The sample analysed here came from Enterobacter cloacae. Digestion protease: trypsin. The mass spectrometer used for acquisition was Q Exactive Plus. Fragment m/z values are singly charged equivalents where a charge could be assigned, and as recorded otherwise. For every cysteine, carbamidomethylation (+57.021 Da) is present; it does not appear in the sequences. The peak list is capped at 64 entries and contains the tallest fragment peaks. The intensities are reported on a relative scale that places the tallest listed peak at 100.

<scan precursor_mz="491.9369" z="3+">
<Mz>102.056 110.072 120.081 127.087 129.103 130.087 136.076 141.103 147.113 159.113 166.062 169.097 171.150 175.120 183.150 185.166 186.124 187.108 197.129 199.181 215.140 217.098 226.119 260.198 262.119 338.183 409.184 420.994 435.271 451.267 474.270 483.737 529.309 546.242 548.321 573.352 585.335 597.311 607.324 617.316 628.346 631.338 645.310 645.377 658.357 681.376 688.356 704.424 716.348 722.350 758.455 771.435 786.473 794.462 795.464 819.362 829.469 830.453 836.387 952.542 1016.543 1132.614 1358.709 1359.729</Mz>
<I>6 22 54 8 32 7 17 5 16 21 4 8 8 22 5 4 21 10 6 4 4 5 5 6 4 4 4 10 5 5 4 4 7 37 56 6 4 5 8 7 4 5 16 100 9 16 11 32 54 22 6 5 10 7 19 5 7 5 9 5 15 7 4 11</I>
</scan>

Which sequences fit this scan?
N[Deamidated]GHVHVALPPLYR
Estimated probability: 0.95

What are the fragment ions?
y1+: 175.120
y2+: 338.183
y3+: 451.267
y4+: 548.321
y5+: 645.377
y6+: 758.455
b4+: 409.184
b5+: 546.242
b6+: 645.310
b7+: 716.348
y5-NH3+: 628.346
a6+: 617.316
a7+: 688.356
immonium H: 110.072
immonium Y: 136.076

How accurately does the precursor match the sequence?
Compared with the calculated m/z (491.9369), the error amounts to 0.0 ppm.